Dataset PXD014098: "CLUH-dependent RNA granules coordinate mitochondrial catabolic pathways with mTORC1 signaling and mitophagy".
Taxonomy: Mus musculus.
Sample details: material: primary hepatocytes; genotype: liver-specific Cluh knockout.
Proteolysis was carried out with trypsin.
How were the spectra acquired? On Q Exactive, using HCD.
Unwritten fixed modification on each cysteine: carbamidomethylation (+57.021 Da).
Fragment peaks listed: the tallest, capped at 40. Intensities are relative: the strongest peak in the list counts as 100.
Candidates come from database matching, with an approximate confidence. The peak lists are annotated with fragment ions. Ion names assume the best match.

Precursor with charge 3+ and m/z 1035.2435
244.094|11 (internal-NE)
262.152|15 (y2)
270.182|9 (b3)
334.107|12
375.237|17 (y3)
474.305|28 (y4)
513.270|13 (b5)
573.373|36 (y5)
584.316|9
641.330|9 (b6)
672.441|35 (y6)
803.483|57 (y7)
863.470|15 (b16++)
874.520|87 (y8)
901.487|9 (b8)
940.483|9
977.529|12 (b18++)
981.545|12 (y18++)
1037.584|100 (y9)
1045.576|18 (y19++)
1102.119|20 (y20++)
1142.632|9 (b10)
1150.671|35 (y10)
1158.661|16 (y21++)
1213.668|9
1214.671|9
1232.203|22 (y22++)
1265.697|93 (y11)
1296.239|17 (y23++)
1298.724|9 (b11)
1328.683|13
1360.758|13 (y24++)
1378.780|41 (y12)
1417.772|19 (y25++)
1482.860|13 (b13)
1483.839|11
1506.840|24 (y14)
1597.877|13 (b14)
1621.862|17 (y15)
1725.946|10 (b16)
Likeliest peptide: GIVNEQFLLQRLADGAIDLYAMVVVLSR - 0.99
PTMs: none; Formula: C140H231N37O40S; Error: +6.0 ppm; Explained intensity: 92%; Cleavages seen: 22 of 27; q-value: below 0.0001; From protein: Very long-chain specific acyl-CoA dehydrogenase, mitochondrial (Acadvl, P50544); Residues: 558-585; Taxon: Mus musculus; Measured neutral mass: 3102.709 Da; Residues the ladder does not order: G1-V3, L12-A13, G15-A16, S27-R28